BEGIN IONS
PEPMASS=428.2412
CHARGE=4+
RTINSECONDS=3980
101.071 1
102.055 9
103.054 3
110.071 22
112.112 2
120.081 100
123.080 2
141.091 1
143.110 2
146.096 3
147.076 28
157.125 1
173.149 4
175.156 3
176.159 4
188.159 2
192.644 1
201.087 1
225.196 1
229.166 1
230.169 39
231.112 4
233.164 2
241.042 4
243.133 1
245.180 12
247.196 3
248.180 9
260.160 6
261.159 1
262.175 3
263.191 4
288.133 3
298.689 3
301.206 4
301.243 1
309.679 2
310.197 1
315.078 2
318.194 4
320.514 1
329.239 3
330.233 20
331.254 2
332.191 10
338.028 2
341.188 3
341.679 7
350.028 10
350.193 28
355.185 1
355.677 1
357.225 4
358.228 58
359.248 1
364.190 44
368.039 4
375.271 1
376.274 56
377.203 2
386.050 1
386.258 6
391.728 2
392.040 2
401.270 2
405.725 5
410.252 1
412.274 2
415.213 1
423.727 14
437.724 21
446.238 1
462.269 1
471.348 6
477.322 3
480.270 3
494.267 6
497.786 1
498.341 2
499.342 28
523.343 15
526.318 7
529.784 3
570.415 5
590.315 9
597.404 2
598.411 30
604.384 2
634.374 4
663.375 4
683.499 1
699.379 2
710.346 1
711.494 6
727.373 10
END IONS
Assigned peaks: Imm-E (102.055), Imm-H (110.071), Imm-F (120.081), tag ion (230.169), y_2²⁺ (262.175), b_4-H2O²⁺ (355.185), b_4-NH3²⁺ (355.677), y_1-NH3 (359.248), b_4²⁺ (364.190), y_1 (376.274), b_1 (377.203), b_2-CH4SO (412.274), b_5²⁺ (437.724), b_6²⁺ (494.267), y_2 (523.343), b_3-CH4SO (526.318), b_7²⁺ (529.784), b_3 (590.315), y_3-H2O (634.374), b_4-CH4SO (663.375), a_4 (699.379), b_4-NH3 (710.346), b_4 (727.373)
Candidates: {"[TMT6plex]-M[Oxidation]VNHFIAEFK[TMT6plex]": 0.99}
Mods: a TMT 6/10/11-plex tag on the N-terminus, oxidation on M1 and a TMT 6/10/11-plex tag on K10; Calculated monoisotopic mass: 1708.9376 Da; Precursor error: -1.1 ppm; Share of listed intensity explained: 47%; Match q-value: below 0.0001; Protein: Heat shock cognate 71 kDa protein (Hspa8, P63017); Position in protein: 237-246; Species: Mus musculus; Neutral mass: 1708.936 Da

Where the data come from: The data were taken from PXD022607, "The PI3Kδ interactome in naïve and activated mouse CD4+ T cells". Origin (species): Mus musculus. For digestion, trypsin was used. Acquired on Q Exactive Plus with HCD.